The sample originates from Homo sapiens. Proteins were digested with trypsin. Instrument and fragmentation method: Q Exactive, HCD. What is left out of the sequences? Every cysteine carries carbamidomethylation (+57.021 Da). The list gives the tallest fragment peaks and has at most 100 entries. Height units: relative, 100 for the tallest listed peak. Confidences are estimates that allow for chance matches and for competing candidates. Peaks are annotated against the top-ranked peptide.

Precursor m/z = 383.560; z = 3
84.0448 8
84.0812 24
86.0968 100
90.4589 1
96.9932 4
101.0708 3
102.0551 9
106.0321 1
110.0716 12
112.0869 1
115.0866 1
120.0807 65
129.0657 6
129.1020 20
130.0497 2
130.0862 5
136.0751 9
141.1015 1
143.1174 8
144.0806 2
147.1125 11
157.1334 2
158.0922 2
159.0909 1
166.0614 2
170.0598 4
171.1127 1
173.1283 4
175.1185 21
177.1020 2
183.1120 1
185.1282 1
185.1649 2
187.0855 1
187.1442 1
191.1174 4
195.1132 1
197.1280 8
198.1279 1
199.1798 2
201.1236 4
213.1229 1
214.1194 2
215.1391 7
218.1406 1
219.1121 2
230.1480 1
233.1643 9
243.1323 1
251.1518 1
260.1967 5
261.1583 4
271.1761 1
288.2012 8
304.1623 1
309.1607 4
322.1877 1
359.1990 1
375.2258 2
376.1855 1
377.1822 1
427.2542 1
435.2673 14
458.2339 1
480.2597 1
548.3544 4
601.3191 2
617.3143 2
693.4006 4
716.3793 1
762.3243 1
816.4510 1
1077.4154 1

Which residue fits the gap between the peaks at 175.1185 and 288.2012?
A difference of 113.0827 is observed; it matches leucine or isoleucine (L/I), residue mass 113.0841.

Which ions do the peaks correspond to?
86.0968 is L/I immonium | 120.0807 is F immonium | 84.0812 is K-17 immonium | 175.1185 is y1 | 435.2673 is y3 | 102.0551 is E immonium | 233.1643 is internal IF-28 | 84.0448 is E-18 immonium | 288.2012 is y2 | 215.1391 is internal EL-28 | 261.1583 is internal IF | 548.3544 is y4 | 158.0922 is y1-17 | 601.3191 is b5 | 271.1761 is y2-17 | 213.1229 is b2-17 | 359.1990 is b3 | 112.0869 is R-17 immonium | 218.1406 is y3^2+ | 230.1480 is b2 | 243.1323 is internal EL

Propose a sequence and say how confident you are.
#1 KTELEIFIR, 0.99

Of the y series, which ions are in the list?
y1, y2, y3 and y4.